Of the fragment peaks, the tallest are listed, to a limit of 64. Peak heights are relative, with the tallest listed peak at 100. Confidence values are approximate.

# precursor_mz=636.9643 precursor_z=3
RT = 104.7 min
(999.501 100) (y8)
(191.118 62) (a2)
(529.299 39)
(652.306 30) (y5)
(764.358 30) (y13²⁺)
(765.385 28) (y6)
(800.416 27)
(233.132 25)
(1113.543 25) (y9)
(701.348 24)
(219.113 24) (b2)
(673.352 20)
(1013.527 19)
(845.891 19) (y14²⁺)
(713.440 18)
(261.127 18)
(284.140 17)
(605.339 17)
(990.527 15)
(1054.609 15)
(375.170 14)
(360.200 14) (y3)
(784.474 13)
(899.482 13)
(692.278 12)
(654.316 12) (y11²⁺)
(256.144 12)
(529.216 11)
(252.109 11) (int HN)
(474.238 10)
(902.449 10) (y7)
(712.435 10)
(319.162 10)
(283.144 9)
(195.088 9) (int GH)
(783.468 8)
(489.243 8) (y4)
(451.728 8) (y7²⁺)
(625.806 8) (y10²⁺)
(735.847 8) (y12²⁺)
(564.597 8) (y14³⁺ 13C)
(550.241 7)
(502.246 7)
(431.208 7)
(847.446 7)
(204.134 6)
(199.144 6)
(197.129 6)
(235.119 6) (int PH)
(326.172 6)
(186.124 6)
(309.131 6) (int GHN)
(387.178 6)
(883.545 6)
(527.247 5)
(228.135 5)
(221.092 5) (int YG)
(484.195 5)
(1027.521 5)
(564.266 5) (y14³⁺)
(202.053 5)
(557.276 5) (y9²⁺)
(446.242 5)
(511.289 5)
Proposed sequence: AFYGYGHNPHLYEGQR (99%)
PTMs: none
Chemical formula: C88H117N25O24
Monoisotopic mass: 1907.8703 Da
Mass error: +0.4 ppm
Matched intensity: 48%
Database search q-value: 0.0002
Source protein: Coproporphyrinogen-III oxidase (hemN, Q8KFF5)
Location: 242-257
Precursor neutral mass: 1907.871 Da
Termini: one end was not made by the enzyme
Order taken from the database: A1-F2, G14-R16

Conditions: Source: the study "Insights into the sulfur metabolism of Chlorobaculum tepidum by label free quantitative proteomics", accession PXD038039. Organism: Chlorobaculum tepidum TLS. The sample: material: whole cell lysate; time: 20 hours post incubation. Digestion of the proteins employed trypsin. Fragmentation technique: HCD.